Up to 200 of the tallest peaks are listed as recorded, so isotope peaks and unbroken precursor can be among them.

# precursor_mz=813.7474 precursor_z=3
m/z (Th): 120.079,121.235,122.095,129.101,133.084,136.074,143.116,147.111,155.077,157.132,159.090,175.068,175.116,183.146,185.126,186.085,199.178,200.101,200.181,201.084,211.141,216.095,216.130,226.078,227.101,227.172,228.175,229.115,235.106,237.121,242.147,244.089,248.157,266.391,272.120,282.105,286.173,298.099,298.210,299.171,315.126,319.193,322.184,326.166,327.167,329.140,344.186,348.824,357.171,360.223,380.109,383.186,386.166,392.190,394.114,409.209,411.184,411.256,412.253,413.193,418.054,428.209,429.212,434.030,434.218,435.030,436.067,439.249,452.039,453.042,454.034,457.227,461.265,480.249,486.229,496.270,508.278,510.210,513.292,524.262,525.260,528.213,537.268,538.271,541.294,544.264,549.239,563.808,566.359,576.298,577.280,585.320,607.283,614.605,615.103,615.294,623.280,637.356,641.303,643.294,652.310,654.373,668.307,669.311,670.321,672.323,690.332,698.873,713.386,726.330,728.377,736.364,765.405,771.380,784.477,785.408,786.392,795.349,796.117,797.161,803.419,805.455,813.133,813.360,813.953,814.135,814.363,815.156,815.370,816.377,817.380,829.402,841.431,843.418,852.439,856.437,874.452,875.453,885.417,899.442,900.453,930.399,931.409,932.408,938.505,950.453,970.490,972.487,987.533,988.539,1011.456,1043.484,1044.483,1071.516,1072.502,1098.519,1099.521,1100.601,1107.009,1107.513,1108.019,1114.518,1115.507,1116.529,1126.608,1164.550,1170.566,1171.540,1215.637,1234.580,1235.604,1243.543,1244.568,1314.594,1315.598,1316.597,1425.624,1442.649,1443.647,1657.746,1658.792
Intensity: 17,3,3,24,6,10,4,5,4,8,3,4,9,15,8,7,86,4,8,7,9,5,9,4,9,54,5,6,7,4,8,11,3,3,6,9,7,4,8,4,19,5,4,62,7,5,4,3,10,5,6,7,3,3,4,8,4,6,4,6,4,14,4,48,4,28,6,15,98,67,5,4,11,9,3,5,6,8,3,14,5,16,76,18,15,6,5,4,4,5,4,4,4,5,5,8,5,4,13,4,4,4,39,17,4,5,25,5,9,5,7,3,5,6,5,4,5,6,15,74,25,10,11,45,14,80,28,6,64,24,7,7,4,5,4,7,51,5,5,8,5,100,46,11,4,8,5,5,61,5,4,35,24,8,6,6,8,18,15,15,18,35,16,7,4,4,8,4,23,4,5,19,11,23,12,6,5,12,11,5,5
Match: LLANELQSKQAEAIDFMGASFR
Assignment confidence: 99%
Modified residues: none
Molecular formula: C107H171N29O34S
Calculated monoisotopic mass: 2438.2264 Da
Precursor mass error: -2.5 ppm
Bond coverage: 19 of 21
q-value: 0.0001
Measured neutral mass: 2438.220 Da
Assigned peaks:
* 120.08 = immonium F
* 175.12 = y1
* 199.18 = a2
* 200.18 = a2+i
* 216.10 = int. GAS
* 227.17 = b2
* 228.18 = b2+i
* 272.12 = int. AEA
* 298.21 = b3
* 315.13 = int. ANE
* 322.18 = y2
* 329.14 = int. QAE
* 344.19 = int. QSK
* 357.17 = int. NEL
* 392.19 = y3-NH3
* 409.21 = y3
* 412.25 = b4
* 428.21 = int. LANE
* 429.21 = int. LANE+i
* 480.25 = y4
* 524.26 = b5-NH3
* 537.27 = y5
* 538.27 = y5+i
* 541.29 = b5
* 637.36 = b6-NH3
* 654.37 = b6
* 668.31 = y6
* 669.31 = y6+i
* 670.32 = y6+2i
* 698.87 = b13²⁺
* 765.41 = b7-NH3
* 815.37 = y7
* 816.38 = y7+i
* 817.38 = y7+2i
* 829.40 = y15²⁺
* 852.44 = b8-NH3
* 930.40 = y8
* 931.41 = y8+i
* 932.41 = y8+2i
* 1043.48 = y9
* 1044.48 = y9+i
* 1071.52 = y19²⁺
* 1098.52 = y20-NH3²⁺
* 1107.01 = y20²⁺
* 1107.51 = y20²⁺+i
* 1108.02 = y20²⁺+2i
* 1114.52 = y10
* 1243.54 = y11
* 1314.59 = y12
* 1315.60 = y12+i
* 1316.60 = y12+2i
* 1425.62 = y13-NH3
* 1442.65 = y13
* 1443.65 = y13+i
Apparently also in the isolation window: DSPLDIIAINDTGGVK, 2+, precursor 814.43. Ions: y1 147.11, y5 461.27, b6 641.30, y7 690.33, y8 803.42, y9 874.45, b9 938.51, y10 987.53, y12 1215.64

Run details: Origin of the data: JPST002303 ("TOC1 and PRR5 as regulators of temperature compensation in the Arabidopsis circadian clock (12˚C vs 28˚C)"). organism=Arabidopsis thaliana. Digestion protease: trypsin. Measured on Orbitrap Exploris 480 (HCD).